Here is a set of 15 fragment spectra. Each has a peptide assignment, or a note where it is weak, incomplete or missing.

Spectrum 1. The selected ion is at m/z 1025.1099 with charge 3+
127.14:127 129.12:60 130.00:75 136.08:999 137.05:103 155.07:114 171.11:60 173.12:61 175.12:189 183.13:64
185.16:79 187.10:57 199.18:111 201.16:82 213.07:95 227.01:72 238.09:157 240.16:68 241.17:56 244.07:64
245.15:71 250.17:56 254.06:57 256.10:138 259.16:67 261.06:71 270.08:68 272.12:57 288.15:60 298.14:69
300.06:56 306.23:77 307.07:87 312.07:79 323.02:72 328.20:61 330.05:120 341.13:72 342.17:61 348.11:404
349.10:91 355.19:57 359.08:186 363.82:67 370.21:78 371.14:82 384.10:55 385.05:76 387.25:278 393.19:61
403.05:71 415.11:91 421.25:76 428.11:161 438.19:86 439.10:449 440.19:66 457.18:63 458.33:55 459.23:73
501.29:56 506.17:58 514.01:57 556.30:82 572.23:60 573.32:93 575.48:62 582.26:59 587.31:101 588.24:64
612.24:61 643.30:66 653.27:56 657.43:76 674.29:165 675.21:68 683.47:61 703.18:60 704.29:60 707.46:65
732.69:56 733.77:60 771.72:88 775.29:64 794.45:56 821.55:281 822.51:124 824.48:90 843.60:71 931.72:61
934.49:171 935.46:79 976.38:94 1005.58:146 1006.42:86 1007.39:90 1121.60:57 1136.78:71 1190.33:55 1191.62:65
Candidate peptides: unknown

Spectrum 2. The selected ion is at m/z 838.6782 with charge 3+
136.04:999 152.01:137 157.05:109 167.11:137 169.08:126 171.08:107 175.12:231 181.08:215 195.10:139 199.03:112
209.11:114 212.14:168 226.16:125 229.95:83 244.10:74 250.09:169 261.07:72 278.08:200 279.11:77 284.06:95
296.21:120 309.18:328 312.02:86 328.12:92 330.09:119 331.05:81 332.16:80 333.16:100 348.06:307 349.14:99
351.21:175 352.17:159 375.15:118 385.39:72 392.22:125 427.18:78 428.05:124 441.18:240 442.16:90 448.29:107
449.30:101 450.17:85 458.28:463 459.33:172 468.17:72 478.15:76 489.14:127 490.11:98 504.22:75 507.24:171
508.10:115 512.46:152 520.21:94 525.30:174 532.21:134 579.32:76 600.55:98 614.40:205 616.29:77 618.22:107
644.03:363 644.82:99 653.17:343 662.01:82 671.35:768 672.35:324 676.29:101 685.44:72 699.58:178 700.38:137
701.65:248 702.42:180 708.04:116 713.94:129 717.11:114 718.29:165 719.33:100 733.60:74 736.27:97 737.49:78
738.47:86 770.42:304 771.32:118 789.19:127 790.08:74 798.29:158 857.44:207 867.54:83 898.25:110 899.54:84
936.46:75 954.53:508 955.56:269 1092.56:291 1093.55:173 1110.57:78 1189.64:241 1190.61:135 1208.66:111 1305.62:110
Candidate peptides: {"ESPAGT[+79.9663]PNPT[+79.9663]PPSS[+79.9663]PSVGGVPWR": "low", "ES[+79.9663]PAGTPNPT[+79.9663]PPSS[+79.9663]PSVGGVPWR": "low"}
From protein: Serine/threonine-protein kinase BRSK2 (Brsk2, Q69Z98) | Position in protein: 455-477 | Organism: Mus musculus
Peak assignments under the best match:
- y1, 175.12
- y3, 458.28
- y5, 614.40
- y6, 671.35
- y7, 770.42
- y8, 857.44
- y9, 954.53
- y12, 1305.62
- y3-NH3, 441.18
- y9-H2O, 936.46
- y11-H3PO4, 1110.57
- b2-H2O, 199.03
- b6-H3PO4, 525.30
- b8-H3PO4, 736.27
- y3 M+1, 459.33
- y6 M+1, 672.35
- y7 M+1, 771.32
- y9 M+1, 955.56

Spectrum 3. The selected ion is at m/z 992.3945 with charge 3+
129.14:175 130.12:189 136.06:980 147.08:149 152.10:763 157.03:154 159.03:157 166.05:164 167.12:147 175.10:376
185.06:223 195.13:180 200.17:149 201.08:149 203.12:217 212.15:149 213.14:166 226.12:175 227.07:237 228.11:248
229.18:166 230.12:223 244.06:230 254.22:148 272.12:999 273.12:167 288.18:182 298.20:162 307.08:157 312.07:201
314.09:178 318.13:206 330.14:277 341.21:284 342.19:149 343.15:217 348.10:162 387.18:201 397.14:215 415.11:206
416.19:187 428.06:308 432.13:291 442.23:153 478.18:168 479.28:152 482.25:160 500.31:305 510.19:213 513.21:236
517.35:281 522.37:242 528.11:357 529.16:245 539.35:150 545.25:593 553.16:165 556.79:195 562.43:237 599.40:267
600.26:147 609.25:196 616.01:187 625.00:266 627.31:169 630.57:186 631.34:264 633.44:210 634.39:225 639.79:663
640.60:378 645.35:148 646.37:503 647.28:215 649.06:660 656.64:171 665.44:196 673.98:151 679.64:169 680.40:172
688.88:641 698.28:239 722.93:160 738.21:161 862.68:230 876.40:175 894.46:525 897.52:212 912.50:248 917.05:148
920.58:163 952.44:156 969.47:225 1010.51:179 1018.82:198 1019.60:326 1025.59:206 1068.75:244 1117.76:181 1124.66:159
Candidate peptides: no peptide assigned

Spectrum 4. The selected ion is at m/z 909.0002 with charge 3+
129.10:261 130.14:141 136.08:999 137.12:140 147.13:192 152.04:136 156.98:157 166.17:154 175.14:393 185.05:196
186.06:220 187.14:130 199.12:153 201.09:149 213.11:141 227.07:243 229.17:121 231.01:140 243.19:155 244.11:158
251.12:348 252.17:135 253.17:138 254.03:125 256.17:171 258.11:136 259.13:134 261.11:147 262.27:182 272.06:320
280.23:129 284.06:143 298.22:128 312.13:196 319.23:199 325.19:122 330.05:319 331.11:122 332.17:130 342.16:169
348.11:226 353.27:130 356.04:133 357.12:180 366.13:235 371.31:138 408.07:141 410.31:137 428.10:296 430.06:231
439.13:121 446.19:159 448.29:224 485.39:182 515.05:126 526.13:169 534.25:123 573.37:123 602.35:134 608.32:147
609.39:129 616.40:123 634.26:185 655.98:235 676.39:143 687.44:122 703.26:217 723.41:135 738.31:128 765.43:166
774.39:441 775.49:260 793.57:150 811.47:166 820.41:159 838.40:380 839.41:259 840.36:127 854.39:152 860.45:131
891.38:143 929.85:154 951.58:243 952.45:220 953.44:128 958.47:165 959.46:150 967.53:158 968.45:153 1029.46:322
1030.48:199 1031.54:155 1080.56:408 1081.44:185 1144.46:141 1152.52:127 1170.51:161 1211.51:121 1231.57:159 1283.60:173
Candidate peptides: {"IHDLEDDLEMSSDAS[+79.9663]DAS[+79.9663]GEEGSR": "low", "IHDLEDDLEMSS[+79.9663]DASDAS[+79.9663]GEEGSR": "very low", "IHDLEDDLEMS[+79.9663]SDASDAS[+79.9663]GEEGSR": "very low"}
From protein: General transcription factor IIF subunit 1 (Gtf2f1, Q3THK3) | Position in protein: 207-230 | Organism: Mus musculus
Peak assignments under the best match:
- y1, 175.14
- y2, 262.27
- y3, 319.23
- y4, 448.29
- y6, 634.26
- b2, 251.12
- b3, 366.13
- b5, 608.32
- b6, 723.41
- b7, 838.40
- b8, 951.58
- b9, 1080.56
- b10, 1211.51
- y7-H3PO4, 703.26
- y8-H3PO4, 774.39
- y8-H2O, 854.39
- b7-H2O, 820.41
- y8-H3PO4 M+1, 775.49
- b7 M+1, 839.41
- b9 M+1, 1081.44

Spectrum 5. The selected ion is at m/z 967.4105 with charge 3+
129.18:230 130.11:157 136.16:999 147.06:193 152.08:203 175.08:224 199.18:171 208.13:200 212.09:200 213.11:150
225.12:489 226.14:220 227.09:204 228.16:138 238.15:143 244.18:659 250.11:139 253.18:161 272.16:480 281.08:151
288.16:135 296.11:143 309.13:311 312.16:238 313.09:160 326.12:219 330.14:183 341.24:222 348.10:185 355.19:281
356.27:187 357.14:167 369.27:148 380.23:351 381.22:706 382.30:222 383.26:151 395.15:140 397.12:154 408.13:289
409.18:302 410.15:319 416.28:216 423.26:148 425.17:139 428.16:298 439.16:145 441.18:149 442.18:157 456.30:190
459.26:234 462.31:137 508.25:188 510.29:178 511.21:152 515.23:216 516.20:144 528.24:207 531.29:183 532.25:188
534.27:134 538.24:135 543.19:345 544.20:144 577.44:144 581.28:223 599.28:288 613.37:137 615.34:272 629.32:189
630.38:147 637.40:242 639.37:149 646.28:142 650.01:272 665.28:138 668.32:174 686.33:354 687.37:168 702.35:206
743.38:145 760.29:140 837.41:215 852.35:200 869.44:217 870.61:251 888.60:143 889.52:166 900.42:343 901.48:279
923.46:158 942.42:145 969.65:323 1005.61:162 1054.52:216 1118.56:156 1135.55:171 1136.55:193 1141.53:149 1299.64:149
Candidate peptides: {"SHSESASPSALSSS[+79.9663]PNNLS[+79.9663]PTGWSQPK": "medium", "SHSESASPSALSS[+79.9663]SPNNLS[+79.9663]PTGWSQPK": "very low"}
From protein: RAF proto-oncogene serine/threonine-protein kinase (Raf1, Q99N57) | Position in protein: 283-309 | Organism: Mus musculus
Peak assignments under the best match:
- y1, 147.06
- y2, 244.18
- y4, 459.26
- y6, 702.35
- y8, 900.42
- y9++, 534.27
- b2, 225.12
- b3, 312.16
- b4, 441.18
- b5, 528.24
- b6, 599.28
- b7, 686.33
- b11, 1054.52
- b12, 1141.53
- y3-NH3, 355.19
- y9-H3PO4, 969.65
- b6-H2O, 581.28
- b7-H2O, 668.32
- b7 M+1, 687.37

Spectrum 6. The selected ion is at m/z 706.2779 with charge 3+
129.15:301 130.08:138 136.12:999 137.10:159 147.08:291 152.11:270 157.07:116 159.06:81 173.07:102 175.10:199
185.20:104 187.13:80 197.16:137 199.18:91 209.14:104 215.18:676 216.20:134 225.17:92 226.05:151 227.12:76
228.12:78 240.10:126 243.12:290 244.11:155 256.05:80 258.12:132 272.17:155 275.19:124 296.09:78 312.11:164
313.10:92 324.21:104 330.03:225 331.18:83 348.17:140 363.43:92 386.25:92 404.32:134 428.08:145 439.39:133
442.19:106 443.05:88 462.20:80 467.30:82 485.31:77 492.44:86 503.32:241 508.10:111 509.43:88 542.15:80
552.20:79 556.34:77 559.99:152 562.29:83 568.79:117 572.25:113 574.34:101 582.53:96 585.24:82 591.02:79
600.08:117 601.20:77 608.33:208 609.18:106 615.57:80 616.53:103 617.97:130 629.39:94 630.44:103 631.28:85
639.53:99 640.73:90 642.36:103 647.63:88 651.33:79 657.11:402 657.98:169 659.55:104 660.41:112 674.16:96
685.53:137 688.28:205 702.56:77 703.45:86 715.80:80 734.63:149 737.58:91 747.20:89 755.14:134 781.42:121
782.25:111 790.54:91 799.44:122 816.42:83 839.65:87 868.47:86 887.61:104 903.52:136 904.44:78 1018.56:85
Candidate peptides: {"ELVSS[+79.9663]SSSGSDSDS[+79.9663]EVEKK": "very low", "ELVSSS[+79.9663]SSGSDSDS[+79.9663]EVEKK": "very low", "ELVSSSS[+79.9663]SGSDSDS[+79.9663]EVEKK": "very low", "ELVS[+79.9663]SSSSGSDSDS[+79.9663]EVEKK": "very low"}
Peak assignments under the best match:
- y1, 147.08
- y2, 275.19
- y3, 404.32
- y4, 503.32
- y6, 799.44
- b2, 243.12
- y1-H2O, 129.15
- y4-H2O, 485.31
- b3-H2O, 324.21
- b6-H3PO4, 585.24
- a2, 215.18
- y7-H3PO4 or b9-H3PO4, 816.42
- y8-H3PO4 or b10-H3PO4, 903.52

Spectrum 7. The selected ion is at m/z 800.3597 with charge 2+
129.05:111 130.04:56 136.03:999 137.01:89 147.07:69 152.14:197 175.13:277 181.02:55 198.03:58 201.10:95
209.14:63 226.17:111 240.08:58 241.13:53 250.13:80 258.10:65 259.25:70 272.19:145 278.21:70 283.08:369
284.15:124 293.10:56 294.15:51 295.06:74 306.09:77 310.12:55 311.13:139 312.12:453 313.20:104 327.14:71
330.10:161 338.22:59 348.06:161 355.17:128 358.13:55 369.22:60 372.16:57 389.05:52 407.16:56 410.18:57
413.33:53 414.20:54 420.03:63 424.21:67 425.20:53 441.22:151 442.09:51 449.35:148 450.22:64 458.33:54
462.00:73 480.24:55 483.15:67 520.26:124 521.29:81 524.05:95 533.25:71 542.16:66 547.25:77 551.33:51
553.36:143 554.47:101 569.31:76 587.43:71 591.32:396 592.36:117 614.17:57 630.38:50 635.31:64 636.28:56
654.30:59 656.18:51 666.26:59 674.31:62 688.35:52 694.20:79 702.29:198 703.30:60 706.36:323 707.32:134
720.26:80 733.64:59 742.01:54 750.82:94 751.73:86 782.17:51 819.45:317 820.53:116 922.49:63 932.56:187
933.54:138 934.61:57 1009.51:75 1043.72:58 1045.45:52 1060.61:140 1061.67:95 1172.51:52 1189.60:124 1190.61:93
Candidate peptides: {"NS[+79.9663]QEQLLDAAHHR selected as M+1": "high"}
From protein: Bridge-like lipid transfer protein family member 1 (Bltp1, A2AAE1) | Position in protein: 4612-4624 | Organism: Mus musculus
Peak assignments:
- y1, 175.13
- y3, 449.35
- y4, 520.26
- y5, 591.32
- y6, 706.36
- y7, 819.45
- y8, 932.56
- y9, 1060.61
- y6-H2O, 688.35
- b4-H3PO4, 441.22
- b5-H3PO4, 569.31
- b3-H3PO4 or y2, 312.12
- y10 or b11-H3PO4, 1189.60
- prec-H3PO4++, 750.82
- b4-H3PO4 M+1, 442.09
- y5 M+1, 592.36
- y6 M+1, 707.32
- y7 M+1, 820.53
- y8 M+1, 933.54
- y9 M+1, 1061.67

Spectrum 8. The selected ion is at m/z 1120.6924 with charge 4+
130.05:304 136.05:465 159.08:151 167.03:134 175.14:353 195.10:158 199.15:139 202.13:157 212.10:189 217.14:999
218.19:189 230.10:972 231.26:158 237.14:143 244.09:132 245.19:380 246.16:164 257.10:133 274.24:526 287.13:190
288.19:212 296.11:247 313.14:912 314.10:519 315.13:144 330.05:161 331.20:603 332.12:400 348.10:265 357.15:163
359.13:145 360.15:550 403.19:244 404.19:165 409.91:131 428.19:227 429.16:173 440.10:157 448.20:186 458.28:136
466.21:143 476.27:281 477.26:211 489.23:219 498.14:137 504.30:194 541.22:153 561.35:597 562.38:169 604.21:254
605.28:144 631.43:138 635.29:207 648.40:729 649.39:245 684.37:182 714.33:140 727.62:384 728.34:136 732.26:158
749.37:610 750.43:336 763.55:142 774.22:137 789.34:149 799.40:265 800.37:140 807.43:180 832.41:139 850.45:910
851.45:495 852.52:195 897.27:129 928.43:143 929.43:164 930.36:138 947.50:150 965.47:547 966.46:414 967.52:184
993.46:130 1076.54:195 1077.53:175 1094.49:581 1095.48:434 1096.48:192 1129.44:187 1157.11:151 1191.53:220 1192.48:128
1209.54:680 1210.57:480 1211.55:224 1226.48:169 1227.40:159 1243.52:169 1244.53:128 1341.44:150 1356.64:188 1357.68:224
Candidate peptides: unidentified

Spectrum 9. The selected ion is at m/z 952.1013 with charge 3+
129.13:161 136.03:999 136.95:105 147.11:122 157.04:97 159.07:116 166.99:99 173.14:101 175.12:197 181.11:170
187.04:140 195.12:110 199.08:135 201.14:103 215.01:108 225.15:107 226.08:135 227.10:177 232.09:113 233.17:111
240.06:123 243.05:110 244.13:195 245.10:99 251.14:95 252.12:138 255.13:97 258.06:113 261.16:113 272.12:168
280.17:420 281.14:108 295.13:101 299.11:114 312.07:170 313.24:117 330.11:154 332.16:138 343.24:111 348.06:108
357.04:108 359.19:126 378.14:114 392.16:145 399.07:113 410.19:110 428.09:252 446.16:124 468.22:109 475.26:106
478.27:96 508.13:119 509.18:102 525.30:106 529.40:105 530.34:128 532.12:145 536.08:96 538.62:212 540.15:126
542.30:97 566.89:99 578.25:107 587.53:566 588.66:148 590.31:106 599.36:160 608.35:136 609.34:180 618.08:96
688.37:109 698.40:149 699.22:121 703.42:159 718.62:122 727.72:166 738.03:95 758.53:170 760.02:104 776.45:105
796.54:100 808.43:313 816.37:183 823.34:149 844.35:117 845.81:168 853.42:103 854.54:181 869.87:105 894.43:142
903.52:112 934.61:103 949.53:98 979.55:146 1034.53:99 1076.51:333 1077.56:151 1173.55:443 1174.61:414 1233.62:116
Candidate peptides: unidentified

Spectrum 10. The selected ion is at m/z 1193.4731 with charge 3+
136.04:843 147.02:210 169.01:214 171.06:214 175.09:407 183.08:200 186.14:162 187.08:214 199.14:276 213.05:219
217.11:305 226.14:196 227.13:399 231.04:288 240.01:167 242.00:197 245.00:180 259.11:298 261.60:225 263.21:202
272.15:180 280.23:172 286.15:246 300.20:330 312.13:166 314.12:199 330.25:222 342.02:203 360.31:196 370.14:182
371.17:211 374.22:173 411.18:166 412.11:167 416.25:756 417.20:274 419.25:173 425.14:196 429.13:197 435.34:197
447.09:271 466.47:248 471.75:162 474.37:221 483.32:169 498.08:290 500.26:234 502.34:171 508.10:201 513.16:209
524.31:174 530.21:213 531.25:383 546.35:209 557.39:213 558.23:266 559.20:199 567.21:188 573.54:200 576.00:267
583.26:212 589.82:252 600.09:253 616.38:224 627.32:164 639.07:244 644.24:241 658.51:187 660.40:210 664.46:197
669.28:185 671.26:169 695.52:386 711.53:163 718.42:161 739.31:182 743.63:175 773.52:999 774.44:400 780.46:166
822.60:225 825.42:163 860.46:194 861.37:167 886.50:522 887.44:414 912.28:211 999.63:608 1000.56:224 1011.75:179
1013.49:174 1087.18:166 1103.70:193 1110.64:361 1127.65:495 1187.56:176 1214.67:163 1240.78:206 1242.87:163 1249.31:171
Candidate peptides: no confident match

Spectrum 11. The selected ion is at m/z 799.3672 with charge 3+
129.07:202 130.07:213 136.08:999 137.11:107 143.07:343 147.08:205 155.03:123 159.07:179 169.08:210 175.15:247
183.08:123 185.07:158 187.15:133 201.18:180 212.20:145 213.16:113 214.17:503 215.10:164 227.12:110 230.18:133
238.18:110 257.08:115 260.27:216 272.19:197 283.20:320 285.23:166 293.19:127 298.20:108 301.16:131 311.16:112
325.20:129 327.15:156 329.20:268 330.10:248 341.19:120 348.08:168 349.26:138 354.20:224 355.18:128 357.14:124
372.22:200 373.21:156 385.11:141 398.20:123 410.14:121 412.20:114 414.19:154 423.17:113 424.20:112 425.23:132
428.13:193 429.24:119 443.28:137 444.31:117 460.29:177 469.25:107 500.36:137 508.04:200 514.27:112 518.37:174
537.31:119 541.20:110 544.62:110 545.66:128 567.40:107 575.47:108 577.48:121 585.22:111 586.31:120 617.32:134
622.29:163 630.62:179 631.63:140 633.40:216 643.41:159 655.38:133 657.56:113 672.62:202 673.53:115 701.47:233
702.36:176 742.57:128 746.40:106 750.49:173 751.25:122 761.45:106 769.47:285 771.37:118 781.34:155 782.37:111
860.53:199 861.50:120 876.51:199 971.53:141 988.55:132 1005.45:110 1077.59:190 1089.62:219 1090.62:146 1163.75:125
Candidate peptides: {"AAAASAAEAGIAT[+79.9663]PGTEDSDDALLK": "fairly high"}
Precursor mass error: +0.2 ppm | From protein: 26S proteasome non-ATPase regulatory subunit 4 (Psmd4, O35226) | Position in protein: 238-262 | Organism: Mus musculus
Peak assignments:
- y1, 147.08
- y2, 260.27
- y4, 444.31
- y7, 761.45
- y8, 876.51
- y9, 1005.45
- b2, 143.07
- b3, 214.17
- b4, 285.23
- b5, 372.22
- b6, 443.28
- b7, 514.27
- b8, 643.41
- b10, 771.37
- b14++, 617.32
- b5-H2O, 354.20
- b6-H2O, 425.23
- b18-H3PO4++, 769.47

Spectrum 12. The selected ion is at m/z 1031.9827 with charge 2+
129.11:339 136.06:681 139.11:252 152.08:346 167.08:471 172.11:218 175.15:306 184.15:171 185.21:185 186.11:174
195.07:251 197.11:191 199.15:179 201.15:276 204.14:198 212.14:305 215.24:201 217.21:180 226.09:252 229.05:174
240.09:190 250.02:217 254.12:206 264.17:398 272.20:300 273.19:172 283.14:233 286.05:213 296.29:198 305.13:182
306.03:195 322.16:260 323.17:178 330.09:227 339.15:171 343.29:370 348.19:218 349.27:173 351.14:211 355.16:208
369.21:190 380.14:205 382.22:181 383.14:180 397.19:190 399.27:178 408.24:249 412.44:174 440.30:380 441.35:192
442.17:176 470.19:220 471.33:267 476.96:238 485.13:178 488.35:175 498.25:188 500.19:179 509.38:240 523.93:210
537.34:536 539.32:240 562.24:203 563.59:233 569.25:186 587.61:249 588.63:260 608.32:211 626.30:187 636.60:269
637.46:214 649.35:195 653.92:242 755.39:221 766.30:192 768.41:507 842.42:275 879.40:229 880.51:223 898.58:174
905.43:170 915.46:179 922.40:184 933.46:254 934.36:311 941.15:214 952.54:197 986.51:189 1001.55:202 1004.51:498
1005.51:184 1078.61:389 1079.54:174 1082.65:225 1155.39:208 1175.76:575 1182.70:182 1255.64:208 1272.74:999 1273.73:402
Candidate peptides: {"GPS[+79.9663]PSSPTPPPAAAPAEQAPR": "very low", "GPSPS[+79.9663]SPTPPPAAAPAEQAPR": "very low", "GPSPSS[+79.9663]PTPPPAAAPAEQAPR": "very low", "GPSPSSPT[+79.9663]PPPAAAPAEQAPR": "very low"}
From protein: Glucocorticoid-induced transcript 1 protein (Glcci1, Q8K3I9) | Position in protein: 94-114 | Organism: Mus musculus
Peak assignments under the best match:
- y1, 175.15
- y2, 272.20
- y3, 343.29
- y4, 471.33
- y7, 768.41
- y11, 1078.61
- y12, 1175.76
- y13, 1272.74
- b3, 322.16
- b5-H3PO4, 408.24
- y11 M+1, 1079.54
- y13 M+1, 1273.73

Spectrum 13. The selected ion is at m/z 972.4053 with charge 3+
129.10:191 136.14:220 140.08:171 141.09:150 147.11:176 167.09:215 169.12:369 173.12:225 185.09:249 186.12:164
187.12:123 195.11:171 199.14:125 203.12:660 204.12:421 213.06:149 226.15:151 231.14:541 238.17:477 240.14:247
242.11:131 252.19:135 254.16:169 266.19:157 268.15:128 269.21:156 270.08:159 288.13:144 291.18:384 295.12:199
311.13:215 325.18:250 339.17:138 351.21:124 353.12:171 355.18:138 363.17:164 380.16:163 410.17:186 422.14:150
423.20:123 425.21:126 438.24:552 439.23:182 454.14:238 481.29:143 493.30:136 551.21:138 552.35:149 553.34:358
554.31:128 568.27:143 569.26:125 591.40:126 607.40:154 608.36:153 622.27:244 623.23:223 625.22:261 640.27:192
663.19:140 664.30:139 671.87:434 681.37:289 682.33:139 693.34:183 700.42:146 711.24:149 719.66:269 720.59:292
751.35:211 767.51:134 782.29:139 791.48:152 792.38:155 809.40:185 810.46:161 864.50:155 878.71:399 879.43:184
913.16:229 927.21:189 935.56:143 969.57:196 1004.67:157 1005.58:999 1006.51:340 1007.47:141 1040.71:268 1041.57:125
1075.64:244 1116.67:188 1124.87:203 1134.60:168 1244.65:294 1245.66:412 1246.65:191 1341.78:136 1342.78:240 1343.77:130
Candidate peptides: {"TEGDS[+79.9663]PAAALS[+79.9663]PQMHQEPVQQDFSGK": "high"}
Precursor mass error: +2.0 ppm | From protein: Ankyrin-2 (Ank2, Q8C8R3) | Position in protein: 3682-3707 | Organism: Mus musculus
Peak assignments:
- y1, 147.11
- y3, 291.18
- y4, 438.24
- y5, 553.34
- y6, 681.37
- y7, 809.40
- y9, 1005.58
- y10, 1134.60
- y15++, 878.71
- b2, 231.14
- b3, 288.13
- b13++, 693.34
- y1-H2O, 129.10
- y7-NH3, 792.38
- y11-H2O, 1244.65
- y19-H3PO4++, 1040.71
- b7-H3PO4, 640.27
- b8-H3PO4, 711.24
- a2, 203.12
- y4 M+1, 439.23
- y5 M+1, 554.31
- y6 M+1, 682.33
- y9 M+1, 1006.51

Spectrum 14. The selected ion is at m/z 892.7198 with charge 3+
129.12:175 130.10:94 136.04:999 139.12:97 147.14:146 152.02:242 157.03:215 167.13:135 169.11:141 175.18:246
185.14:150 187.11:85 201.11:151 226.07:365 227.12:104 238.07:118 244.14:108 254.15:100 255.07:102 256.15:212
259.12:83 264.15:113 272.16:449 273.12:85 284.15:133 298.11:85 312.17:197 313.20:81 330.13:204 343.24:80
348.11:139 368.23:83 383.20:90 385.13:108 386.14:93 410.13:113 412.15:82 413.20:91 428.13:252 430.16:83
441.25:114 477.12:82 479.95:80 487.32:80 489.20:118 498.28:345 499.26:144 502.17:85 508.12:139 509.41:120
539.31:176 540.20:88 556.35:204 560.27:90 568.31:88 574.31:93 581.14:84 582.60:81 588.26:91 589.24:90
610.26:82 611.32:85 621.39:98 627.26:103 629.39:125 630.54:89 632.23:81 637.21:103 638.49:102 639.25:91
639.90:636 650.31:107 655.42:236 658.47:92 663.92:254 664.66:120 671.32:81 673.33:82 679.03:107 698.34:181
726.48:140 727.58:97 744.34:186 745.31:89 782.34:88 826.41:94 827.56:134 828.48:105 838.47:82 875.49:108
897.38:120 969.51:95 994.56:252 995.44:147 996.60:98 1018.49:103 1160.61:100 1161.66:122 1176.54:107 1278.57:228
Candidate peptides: no confident match

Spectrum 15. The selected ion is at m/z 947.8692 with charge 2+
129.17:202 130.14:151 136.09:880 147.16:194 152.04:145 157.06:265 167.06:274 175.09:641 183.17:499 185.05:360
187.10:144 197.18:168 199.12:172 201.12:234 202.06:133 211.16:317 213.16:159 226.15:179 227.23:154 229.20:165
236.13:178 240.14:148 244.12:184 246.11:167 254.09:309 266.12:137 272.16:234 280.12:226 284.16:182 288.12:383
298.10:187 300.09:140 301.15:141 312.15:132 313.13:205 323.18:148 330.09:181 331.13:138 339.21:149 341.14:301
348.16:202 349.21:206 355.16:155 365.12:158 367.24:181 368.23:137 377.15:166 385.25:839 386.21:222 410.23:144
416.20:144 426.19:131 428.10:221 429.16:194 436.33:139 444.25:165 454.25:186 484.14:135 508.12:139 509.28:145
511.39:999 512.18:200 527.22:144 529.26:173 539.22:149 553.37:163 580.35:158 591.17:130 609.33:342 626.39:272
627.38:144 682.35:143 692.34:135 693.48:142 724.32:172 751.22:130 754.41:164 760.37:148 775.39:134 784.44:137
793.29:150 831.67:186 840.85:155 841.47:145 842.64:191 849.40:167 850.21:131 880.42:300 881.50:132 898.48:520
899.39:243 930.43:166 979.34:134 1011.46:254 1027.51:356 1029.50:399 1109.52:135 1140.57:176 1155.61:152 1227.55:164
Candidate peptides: {"LPSS[+79.9663]SSEMGSQDGS[+79.9663]PLR": "low", "LPS[+79.9663]SSSEMGSQDGS[+79.9663]PLR": "very low", "LPSSS[+79.9663]SEMGSQDGS[+79.9663]PLR": "very low", "LPSSSS[+79.9663]EMGSQDGS[+79.9663]PLR": "very low"}
From protein: Glutathione hydrolase 7 (Ggt7, Q99JP7) | Position in protein: 70-86 | Organism: Mus musculus
Peak assignments under the best match:
- y1, 175.09
- y2, 288.12
- y3, 385.25
- y5, 609.33
- y6, 724.32
- b2, 211.16
- b3, 298.10
- y5-H3PO4, 511.39
- y6-H3PO4, 626.39
- y7-H3PO4, 754.41
- y8-H3PO4, 841.47
- y9-H3PO4, 898.48
- y10-H3PO4, 1029.50
- b3-H2O, 280.12
- a2, 183.17
- b4-H3PO4 or y3-H2O, 367.24
- b5-H3PO4 or y4-H3PO4, 454.25
- y3 M+1, 386.21
- y6-H3PO4 M+1, 627.38

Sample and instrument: The analysed material came from Mus musculus. Run on Orbitrap Fusion Lumos. Fragment m/z values are accurate only to about 0.5.